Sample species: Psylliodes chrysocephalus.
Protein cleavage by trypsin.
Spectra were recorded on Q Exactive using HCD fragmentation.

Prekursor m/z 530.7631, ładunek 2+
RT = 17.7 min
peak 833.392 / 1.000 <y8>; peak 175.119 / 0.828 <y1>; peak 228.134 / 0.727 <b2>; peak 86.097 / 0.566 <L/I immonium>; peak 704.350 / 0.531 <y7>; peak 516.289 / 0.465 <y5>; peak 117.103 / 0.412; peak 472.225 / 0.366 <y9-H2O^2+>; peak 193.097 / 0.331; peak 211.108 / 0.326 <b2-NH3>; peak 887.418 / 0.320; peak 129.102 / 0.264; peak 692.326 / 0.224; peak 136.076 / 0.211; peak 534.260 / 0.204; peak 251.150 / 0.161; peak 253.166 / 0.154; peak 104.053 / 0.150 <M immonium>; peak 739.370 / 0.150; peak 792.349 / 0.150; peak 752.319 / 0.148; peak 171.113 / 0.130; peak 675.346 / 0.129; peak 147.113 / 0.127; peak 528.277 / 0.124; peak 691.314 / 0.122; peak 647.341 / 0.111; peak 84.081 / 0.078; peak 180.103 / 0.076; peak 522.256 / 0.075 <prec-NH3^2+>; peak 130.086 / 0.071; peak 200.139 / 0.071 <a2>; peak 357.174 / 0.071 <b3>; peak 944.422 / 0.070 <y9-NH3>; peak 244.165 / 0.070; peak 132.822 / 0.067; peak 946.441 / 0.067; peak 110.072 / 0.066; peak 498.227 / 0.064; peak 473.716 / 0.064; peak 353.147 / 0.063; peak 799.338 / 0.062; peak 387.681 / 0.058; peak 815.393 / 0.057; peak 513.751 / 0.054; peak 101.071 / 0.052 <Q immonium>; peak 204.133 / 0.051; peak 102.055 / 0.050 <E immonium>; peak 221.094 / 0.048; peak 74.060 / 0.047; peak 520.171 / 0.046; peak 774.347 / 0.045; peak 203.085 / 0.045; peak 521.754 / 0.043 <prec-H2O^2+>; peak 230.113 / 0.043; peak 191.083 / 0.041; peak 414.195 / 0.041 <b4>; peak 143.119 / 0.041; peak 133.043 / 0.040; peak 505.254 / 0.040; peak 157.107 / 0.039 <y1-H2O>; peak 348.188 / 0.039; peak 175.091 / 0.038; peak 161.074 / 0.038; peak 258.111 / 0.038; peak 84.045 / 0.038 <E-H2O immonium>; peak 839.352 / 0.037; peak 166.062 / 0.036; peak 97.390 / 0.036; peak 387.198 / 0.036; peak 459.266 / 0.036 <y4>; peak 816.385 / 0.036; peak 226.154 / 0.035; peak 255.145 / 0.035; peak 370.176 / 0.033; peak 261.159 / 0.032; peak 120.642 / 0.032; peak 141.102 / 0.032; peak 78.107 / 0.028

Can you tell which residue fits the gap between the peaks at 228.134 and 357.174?
The two peaks differ by 129.040; this matches glutamate (E), residue mass 129.043.

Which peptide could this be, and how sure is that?
VQEGMGGNLR
ID confidence: confident

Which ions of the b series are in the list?
b2, b3 and b4.

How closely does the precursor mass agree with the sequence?
Calculated m/z 530.7638 implies an error of -1.4 ppm.